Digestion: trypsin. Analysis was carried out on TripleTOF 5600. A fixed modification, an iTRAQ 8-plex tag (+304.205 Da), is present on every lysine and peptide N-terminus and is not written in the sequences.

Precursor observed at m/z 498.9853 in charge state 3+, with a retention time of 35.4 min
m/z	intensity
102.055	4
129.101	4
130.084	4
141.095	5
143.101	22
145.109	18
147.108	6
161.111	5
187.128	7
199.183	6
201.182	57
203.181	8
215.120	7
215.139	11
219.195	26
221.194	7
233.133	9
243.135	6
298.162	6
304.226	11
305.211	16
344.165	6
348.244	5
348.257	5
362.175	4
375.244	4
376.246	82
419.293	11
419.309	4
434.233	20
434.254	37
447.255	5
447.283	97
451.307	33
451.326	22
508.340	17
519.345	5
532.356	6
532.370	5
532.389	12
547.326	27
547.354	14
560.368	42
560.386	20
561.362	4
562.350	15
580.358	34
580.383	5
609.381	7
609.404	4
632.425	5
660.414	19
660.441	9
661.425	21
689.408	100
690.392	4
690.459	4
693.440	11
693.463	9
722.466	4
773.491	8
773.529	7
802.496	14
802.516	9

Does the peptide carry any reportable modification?
No reportable modification.

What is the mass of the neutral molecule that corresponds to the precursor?
Taking the proton mass 1.00728 off the m/z and then multiplying by 3 gives 1493.934 Da.

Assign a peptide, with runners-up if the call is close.
1) AALEILEK - 0.90

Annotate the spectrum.
102.055: Imm-E
215.139: internal LE-CO
243.135: internal LE
305.211: cleaved tag
348.257: a1
376.246: b1
419.293: a2
447.283: b2
532.370: a3
560.368: b3
561.362: b3 isotope
562.350: y2-H2O
580.358: y2
689.408: b4
693.440: y3
802.496: b5

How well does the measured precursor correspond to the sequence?
Taking 498.9832 as the calculated m/z, the error equals +4.2 ppm.